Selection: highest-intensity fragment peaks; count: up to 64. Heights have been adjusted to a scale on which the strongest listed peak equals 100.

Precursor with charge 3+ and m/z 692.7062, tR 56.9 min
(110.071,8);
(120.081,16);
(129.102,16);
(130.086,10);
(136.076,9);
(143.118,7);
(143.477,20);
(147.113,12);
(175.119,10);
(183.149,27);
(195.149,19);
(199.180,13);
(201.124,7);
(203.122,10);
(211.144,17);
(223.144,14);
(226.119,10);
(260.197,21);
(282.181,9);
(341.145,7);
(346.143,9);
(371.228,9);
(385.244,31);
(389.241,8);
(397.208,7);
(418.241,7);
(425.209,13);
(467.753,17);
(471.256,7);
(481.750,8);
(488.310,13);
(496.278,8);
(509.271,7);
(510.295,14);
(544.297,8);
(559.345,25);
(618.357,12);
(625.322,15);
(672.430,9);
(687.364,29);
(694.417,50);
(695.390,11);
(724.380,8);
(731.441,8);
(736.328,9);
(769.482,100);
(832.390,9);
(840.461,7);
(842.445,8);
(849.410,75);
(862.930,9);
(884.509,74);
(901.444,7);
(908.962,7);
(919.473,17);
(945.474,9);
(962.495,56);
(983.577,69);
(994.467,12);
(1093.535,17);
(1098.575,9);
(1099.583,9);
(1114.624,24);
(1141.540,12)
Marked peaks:
147.113  y1
260.197  y2
389.241  y3
488.310  y4
559.345  y5
672.430  y6
769.482  y7
385.244  y7++
884.509  y8
983.577  y9
1114.624  y10
471.256  b4
849.410  b7
425.209  b7++
962.495  b8
481.750  b8++
1093.535  b9
908.962  b16++
129.102  y1-H2O
130.086  y1-NH3
371.228  y3-H2O
832.390  b7-NH3
945.474  b8-NH3
201.124  a2
183.149  int(PI-CO)
211.144  int(PI)
282.181  int(PIA)
346.143  int(MVD)
397.208  int(DPIA)
510.295  int(PIAVE)
136.076  immonium Y
Sequences that fit:
- IDGK(cam)TYNIMVDPIAVEIK (0.30)
- (cam)-IDGKTYNIMVDPIAVEIK (0.25)
- ID(cam)GKTYNIMVDPIAVEIK (0.15)
- something else (0.30)

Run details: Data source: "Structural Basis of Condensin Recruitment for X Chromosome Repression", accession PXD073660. Derived from Caenorhabditis elegans. Sample conditions: treatment: BS3 cross-linking; dose: 0.5 mM BS3; extract: in-gel trypsin digest of cross-linked bands. The peptides result from digestion with trypsin. Tandem mass spectra were obtained on Orbitrap Ascend.